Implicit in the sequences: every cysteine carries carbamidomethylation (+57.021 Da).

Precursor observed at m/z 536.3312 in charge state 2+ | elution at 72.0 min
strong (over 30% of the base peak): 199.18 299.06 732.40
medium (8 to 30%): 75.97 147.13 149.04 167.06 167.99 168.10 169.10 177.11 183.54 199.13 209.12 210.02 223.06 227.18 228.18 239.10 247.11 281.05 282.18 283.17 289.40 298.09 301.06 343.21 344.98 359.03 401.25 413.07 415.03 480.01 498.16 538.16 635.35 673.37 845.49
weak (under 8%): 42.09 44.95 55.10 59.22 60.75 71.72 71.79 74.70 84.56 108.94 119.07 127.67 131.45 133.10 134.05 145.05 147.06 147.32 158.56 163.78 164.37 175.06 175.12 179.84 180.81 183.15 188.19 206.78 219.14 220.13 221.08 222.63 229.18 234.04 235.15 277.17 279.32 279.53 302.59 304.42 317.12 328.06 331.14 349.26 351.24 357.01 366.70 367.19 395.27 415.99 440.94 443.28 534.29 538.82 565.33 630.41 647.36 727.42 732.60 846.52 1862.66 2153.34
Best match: LLLPALFER
Confidence: strong, 95%
PTMs: none
Chemical formula: C52H86N12O12
Precursor error: -0.9 ppm
Intensity explained: 18%
Backbone bonds with an ion: 4 of 8
Measured neutral mass: 1070.648 Da
Annotation:
175.12	y1+
199.18	a2+
227.18	b2+
366.70	y6++
635.35	y5+
732.40	y6+
845.49	y7+

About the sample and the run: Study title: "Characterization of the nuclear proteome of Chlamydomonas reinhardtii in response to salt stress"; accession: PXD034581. The sample comes from Chlamydomonas reinhardtii. Sample details: strain: CC-503 cw92 mt+; material: cells; extract: nuclear proteins; medium: TAP medium; time: 24 h. Digestion: trypsin. Spectrometer: maXis.